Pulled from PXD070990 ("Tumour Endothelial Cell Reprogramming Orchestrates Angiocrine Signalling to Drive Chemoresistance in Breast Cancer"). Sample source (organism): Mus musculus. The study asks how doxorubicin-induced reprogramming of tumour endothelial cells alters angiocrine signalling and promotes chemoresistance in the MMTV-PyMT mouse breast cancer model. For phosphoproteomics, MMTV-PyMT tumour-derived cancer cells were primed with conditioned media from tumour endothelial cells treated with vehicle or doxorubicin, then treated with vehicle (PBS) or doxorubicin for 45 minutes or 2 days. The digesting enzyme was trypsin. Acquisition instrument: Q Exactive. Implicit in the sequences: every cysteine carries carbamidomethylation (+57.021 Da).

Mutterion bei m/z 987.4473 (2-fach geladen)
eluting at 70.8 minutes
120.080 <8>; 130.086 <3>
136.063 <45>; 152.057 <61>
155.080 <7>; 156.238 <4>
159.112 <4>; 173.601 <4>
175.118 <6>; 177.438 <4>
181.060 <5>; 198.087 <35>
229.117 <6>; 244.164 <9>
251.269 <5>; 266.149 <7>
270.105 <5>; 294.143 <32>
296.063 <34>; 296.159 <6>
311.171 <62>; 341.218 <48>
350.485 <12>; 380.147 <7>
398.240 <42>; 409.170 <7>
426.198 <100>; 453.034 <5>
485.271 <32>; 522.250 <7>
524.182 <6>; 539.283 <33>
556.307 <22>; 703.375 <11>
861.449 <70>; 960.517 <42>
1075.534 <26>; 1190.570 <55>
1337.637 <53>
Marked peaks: y2 +PK 244.164, y3 +P 341.218, y4 +G 398.240, y5 +S 485.271, y6 +A 556.307, y7 +F 703.375, y9 +GT 861.449, y10 +V 960.517, y11 +D 1075.534, y12 +D 1190.570, y13 +F 1337.637, b2 +S(ph)Q 296.063, b4 +LD 524.182, y1-17 130.086, b2-98 198.087, b3-98 311.171, b4-98 426.198, b5-98 539.283, GP internal 155.080, LD internal 229.117, imm(F) 120.080
Sequences that fit: {"S(ph)QLDLFDDVGTFASGPPK": "99%"}
Modifications: phosphorylation on S1; Chemical formula: C85H129N20O32P; Calculated mass: 1972.8819 Da; Share of listed intensity explained: 76%; Backbone bonds with an ion: 13 of 17; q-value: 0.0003; Protein: ADP-ribosylation factor GTPase-activating protein 2 (Arfgap2, Q99K28); Location: 339-356; Residues whose order the peaks leave open: S1-Q2, L3-D4, G10-T11, P17-K18